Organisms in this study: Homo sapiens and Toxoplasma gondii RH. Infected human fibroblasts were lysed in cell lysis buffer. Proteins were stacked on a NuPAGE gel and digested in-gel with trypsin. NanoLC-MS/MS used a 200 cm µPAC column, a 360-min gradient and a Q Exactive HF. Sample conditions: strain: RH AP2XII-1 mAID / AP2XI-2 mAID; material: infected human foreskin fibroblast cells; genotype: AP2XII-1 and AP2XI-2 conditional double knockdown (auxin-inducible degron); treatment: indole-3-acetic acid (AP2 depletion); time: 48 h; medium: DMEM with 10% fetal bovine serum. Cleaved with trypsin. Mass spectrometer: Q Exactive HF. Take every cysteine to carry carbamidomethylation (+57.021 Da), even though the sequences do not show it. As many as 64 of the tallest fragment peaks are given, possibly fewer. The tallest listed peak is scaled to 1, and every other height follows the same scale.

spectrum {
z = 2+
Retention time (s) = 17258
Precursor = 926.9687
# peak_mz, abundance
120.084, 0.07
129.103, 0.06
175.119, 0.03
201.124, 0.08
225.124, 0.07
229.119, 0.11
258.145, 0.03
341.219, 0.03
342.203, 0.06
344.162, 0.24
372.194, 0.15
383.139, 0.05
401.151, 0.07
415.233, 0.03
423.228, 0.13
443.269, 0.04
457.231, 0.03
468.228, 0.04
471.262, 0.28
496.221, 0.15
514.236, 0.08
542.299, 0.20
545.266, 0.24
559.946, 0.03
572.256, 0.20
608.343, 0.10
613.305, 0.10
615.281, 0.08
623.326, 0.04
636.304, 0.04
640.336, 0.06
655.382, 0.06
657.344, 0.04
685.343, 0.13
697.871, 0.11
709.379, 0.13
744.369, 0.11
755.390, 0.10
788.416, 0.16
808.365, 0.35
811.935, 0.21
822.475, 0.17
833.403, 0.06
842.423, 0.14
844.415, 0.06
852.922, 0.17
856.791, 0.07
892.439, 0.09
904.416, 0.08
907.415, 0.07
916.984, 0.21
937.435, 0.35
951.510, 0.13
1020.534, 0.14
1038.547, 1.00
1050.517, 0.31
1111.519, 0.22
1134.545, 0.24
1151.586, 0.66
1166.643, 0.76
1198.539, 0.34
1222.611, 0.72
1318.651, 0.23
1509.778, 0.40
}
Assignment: [+27.9949]-VPFVAISGFVGDNM[+15.9949]VEK
Certainty: 90%
Mods: formylation on the N-terminus and oxidation on M14
Calculated monoisotopic mass: 1851.9077 Da
Matched intensity: 20%
Bond coverage: 9 of 16
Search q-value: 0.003
From protein: Elongation factor 1-alpha (BN1205_013060, A0A0F7US18)
Organism: Toxoplasma gondii
Measured neutral mass: 1851.923 Da
Peak assignments:
129.10 y1-H2O
225.12 b2
258.15 y2-H2O
372.19 b3
443.27 a4
471.26 b4
542.30 b5
636.30 y5
655.38 b6
808.37 y7
907.42 y8
1111.52 y10
1134.55 y11-CH4SO
1198.54 y11